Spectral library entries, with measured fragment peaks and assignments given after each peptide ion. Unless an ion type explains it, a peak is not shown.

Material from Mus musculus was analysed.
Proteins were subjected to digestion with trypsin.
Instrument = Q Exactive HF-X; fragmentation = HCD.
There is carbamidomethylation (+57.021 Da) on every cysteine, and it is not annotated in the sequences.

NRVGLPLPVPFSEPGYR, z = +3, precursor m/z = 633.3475
102.055:10 <immonium E>
120.081:35 <immonium F>
136.076:14 <immonium Y>
169.134:23 <int PV-CO>
175.119:15 <y1>
197.129:13 <int PV>
217.134:21 <int PF-CO>
245.129:17 <int PF>
319.193:37 <b6^2>
424.261:19 <b8^2>
476.729:54 <y8^2>
492.255:23 <y4>
540.327:23 <b5>
708.334:29 <y6>
722.464:20 <a7>
750.462:85 <b7>
855.402:20 <y7>
918.589:26 <a9>
946.588:31 <b9>
952.453:100 <y8>
1148.573:11 <y10>
Est. probability: 99%

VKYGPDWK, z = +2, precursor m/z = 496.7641
129.103:100 <y1-H2O>
130.087:18 <y1-NH3>
136.076:10 <immonium Y>
147.113:30 <y1>
228.171:8 <b2>
333.195:18 <y2>
447.230:5 <y7^2>
602.292:9 <y5>
765.357:30 <y6>
Est. probability: 99%